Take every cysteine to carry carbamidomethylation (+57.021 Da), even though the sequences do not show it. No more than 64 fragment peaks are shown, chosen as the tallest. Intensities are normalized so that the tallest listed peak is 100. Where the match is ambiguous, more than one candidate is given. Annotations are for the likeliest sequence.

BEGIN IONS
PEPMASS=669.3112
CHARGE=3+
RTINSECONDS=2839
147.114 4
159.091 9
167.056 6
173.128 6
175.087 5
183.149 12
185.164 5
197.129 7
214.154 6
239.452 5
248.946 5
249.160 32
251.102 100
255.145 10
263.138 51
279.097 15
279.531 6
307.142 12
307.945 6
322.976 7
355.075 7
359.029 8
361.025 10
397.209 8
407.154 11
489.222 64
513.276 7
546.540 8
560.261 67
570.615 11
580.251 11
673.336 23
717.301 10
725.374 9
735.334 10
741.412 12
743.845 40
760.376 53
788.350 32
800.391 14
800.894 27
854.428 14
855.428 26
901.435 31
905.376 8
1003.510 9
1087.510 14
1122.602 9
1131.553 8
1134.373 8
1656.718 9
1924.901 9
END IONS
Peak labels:
147.114,y1
307.142,y2
580.251,y4
717.301,y5
788.350,y6
901.435,y7
1087.510,y8
743.845,y12^2
800.391,y13^2
279.097,b2
407.154,b3
735.334,y12-NH3^2
251.102,a2
159.091,immonium W
800.894,y13^2 M+1
Best candidate: DYQLN(deam)GLNWLAHSWCK, probability 85%; alternatively DYQLNGLN(deam)WLAHSWCK, probability 10%
Positional isomers that this scan does not fully resolve.
PTMs: deamidation on N5
Error: -1.7 ppm
Protein: Chromodomain-helicase-DNA-binding protein 1 (CHD1, O14646)
Stretches of unproven order: D1-Y2, N5-N8, S13-W14

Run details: The origin of the sample is Homo sapiens. Conditions of this sample: run type: fraction series; strain: MHCC97H; material: cells; health: hepatocellular carcinoma; method: Q Exactive, data-dependent LC-MS/MS; fraction: fraction 15. Fragment ions were generated by HCD.